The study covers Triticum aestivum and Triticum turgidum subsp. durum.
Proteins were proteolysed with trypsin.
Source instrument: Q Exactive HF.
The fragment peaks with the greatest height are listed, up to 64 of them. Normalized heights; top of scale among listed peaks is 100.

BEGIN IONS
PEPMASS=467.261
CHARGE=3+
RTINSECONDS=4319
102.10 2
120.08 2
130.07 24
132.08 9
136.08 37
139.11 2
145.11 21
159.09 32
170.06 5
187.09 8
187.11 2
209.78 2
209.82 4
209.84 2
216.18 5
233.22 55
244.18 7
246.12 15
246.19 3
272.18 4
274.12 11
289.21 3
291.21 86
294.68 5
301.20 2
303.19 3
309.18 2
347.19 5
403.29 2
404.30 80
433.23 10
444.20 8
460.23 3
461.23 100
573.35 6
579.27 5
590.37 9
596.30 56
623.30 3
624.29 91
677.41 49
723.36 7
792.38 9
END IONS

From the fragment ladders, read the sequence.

The precursor m/z of 467.261 at charge 3+ translates to a neutral mass of 1398.761 Da.

y ions, from the C-terminus, starting at water plus a proton (19.018):
y1 291.21: +272.19 = K(+144.10)
y2 404.30: +113.09 = L/I
y3 590.37: +186.07 = W
y4 677.41: +87.04 = S
Last y ion to MH+: 722.36 = an unassigned stretch

Starting from a proton (1.007), the b series reads from the N-terminus:
b1 244.18: +243.17 = V with the terminal +144.10
b2 347.19: +103.01 = C
b3 461.23: +114.04 = N
b4 624.29: +163.06 = Y
b5 723.36: +99.07 = V

The matching peptide is (itraq4)-VCNYVSWIK(itraq4); 1398.757 Da is its calculated mass. The ladders do not distinguish L from I.

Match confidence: 99%
Assigned peaks: y1 (291.21), y2 (404.30), y3 (590.37), y4 (677.41), b1 (244.18), b2 (347.19), b3 (461.23), b4 (624.29), b5 (723.36), y3-NH3 (573.35), b3-NH3 (444.20), b6-H2O (792.38), a1 (216.18), a3 (433.23), a4 (596.30), internal SW-CO (246.12), internal SW (274.12), imm. Y (136.08), imm. W (159.09), tag ion (145.11)